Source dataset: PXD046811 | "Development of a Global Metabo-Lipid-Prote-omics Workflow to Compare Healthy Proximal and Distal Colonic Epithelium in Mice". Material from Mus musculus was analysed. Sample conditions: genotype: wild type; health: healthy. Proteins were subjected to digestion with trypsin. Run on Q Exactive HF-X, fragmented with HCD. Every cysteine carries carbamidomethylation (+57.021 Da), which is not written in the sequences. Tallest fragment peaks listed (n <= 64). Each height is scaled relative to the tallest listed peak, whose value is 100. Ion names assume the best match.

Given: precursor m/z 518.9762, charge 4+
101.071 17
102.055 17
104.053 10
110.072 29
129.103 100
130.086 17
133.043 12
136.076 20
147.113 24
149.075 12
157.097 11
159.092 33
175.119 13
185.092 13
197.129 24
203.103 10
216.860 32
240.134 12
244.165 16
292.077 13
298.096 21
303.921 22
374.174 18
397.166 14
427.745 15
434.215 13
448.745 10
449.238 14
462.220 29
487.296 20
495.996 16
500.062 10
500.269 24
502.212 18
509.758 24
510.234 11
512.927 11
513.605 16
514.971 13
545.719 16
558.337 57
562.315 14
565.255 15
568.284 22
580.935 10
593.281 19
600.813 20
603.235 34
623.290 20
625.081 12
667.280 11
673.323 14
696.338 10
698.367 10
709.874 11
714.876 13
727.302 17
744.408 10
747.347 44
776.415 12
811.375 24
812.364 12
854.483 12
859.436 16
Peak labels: y1 +R 175.119 | y3 +VC 434.215 | y4 +M 565.255 | y9^2 545.719 | y10^2 +D 603.235 | y11^2 +K 667.280 | b2 +CH 298.096 | b3 +V 397.166 | b5-H2O 593.281 | a1 133.043 | imm. E 102.055 | imm. M 104.053 | imm. H 110.072
First choice: CHVTIEKDGGCNHMVCR
Chance of being right: 99%
Alternatives: nothing close
Modified residues: only the fixed ones
Chemical formula: C81H133N29O27S4
Share of listed intensity explained: 19%
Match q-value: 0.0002
Measured neutral mass: 2071.876 Da
Order taken from the database: C1-H2, T4-E6, G9-H13, V15-C16
Looks chimeric with: GRAPGEQDWASRPK (3+, m/z 518.93): y1 147.113 | y2 244.165 | y4 487.296 | y5 558.337 | b6 568.284 | b7 696.338 | y6 744.408 | y7 859.436